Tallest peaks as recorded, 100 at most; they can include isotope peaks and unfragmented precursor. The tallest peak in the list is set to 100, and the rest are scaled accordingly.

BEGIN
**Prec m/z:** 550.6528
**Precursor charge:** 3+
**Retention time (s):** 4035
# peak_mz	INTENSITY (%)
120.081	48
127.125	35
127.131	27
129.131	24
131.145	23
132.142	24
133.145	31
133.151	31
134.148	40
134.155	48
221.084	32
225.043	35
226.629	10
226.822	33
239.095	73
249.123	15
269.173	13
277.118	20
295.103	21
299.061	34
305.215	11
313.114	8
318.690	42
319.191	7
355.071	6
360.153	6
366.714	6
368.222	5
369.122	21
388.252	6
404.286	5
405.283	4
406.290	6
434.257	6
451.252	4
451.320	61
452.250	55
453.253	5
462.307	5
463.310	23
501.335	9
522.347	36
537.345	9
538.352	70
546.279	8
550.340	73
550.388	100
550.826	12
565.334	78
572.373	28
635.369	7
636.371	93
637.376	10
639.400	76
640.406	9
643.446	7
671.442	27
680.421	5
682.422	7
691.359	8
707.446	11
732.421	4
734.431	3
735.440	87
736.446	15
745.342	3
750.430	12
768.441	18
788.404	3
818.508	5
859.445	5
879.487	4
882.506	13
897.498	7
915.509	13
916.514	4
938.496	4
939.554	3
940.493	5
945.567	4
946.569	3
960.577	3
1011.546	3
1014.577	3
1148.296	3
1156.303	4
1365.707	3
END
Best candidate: [TMTpro]-M[Oxidation]IAVFETSK[TMTpro] 0.99
Mods: a TMTpro tag on the N-terminus, oxidation on M1 and a TMTpro tag on K9; Monoisotopic mass: 1648.9355 Da; Bonds covered: 8 of 8; Species: Bdellovibrio bacteriovorus
Fragment assignments: 120.081: Imm-F; 127.125: reporter; 127.131: reporter; 129.131: reporter; 131.145: reporter; 132.142: reporter; 133.145: reporter; 133.151: reporter; 134.148: reporter; 134.155: reporter; 249.123: internal FE-CO; 277.118: internal FE; 305.215: intact tag; 451.320: y1; 452.250: b1; 453.253: b1 13C; 501.335: b2-CH4SO; 538.352: y2; 565.334: b2; 572.373: b3-CH4SO; 636.371: b3; 637.376: b3 13C; 639.400: y3; 640.406: y3 13C; 671.442: b4-CH4SO; 707.446: a4; 735.440: b4; 736.446: b4 13C; 750.430: y4-H2O; 768.441: y4; 818.508: b5-CH4SO; 882.506: b5; 897.498: y5-H2O; 915.509: y5; 916.514: y5 13C; 1011.546: b6; 1014.577: y6

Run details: Digestion enzyme: trypsin. Source instrument: Orbitrap Fusion Lumos.